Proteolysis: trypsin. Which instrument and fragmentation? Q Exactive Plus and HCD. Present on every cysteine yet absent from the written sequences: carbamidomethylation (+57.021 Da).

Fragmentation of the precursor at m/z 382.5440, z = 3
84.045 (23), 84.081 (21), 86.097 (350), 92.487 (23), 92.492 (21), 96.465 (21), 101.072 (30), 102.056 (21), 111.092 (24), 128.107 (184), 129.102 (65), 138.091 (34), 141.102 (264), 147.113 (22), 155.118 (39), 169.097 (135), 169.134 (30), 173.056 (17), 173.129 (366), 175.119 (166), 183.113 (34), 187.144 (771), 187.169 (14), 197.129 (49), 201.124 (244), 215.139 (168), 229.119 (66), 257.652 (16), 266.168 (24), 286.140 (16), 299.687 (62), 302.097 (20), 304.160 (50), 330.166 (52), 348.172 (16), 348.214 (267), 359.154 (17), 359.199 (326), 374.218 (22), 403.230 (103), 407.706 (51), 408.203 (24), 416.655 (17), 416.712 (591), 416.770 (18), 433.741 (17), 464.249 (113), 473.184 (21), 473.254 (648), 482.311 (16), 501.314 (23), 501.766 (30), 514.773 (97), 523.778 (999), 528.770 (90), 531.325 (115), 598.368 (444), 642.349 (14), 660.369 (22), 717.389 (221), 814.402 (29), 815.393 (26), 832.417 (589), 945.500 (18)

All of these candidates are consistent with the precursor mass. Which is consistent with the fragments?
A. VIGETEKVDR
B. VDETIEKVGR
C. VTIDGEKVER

The answer is C. Matched b and y ions per candidate: 2 for A, 2 for B and 14 for C.

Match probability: 99%
Assigned peaks: 84.05 [immonium E-18], 84.08 [immonium K-17], 86.10 [immonium L/I], 102.06 [immonium E], 173.06 [int. DG], 173.13 [a2], 175.12 [y1], 183.11 [b2-18], 187.14 [int. TI-28], 197.13 [int. TI-18], 201.12 [b2], 215.14 [int. TI], 229.12 [int. ID], 257.65 [y4-17^2+], 266.17 [y4^2+], 286.14 [int. IDG], 302.10 [int. DGE], 304.16 [y2], 330.17 [int. TID], 359.20 [y6^2+], 403.23 [y3], 407.71 [y7-18^2+], 408.20 [y7-17^2+], 416.71 [y7^2+], 464.25 [y8-18^2+], 473.25 [y8^2+], 514.77 [y9-18^2+], 523.78 [y9^2+], 531.33 [y4], 660.37 [y5], 717.39 [y6], 814.40 [y7-18], 815.39 [y7-17], 832.42 [y7], 945.50 [y8]